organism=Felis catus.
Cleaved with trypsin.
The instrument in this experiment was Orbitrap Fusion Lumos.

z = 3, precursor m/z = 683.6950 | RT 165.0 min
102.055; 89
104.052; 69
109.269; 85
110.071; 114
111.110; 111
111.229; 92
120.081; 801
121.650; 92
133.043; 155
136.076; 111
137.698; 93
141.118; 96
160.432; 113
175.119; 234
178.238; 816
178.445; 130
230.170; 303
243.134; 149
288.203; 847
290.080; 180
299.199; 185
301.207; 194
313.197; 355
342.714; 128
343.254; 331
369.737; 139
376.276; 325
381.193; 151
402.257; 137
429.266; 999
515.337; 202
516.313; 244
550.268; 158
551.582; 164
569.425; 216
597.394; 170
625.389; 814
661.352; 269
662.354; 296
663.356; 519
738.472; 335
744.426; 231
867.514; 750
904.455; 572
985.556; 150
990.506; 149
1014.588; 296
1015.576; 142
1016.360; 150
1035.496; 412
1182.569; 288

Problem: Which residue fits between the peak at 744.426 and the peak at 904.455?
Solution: The spacing comes out at 160.029. That corresponds to cysteine (C) with carbamidomethylation, residue mass 160.031.

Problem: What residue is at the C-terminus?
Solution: R, arginine.

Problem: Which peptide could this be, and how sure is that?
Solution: [TMT6plex]-AQPVIEFMC[Carbamidomethyl]EVLDIR
How sure: confident, 99%
Other candidates: none found

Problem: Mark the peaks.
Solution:
mz,ion
429.266,b2
288.203,y2
625.389,b4
120.081,immonium F
867.514,b6
904.455,y7
1035.496,y8
738.472,b5
230.170,cleaved tag
1014.588,b7
1182.569,y9
516.313,y4
175.119,y1
744.426,y6
301.207,b1
290.080,internal C[Carbamidomethyl]E
597.394,a4
133.043,immonium C(cam)
243.134,internal IE
102.055,immonium E
104.052,immonium M

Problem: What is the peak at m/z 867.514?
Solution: m/z 867.514 is assigned as b6, that is, the first 6 residues (AQPVIE), charge 1+.

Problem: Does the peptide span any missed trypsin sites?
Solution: No.

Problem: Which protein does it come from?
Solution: Argonaute RISC component 1 (AGO1, A0ABI7ZPI5), residues 225 to 239.

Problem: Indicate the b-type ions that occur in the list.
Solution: b1, b2, b4, b5, b6 and b7.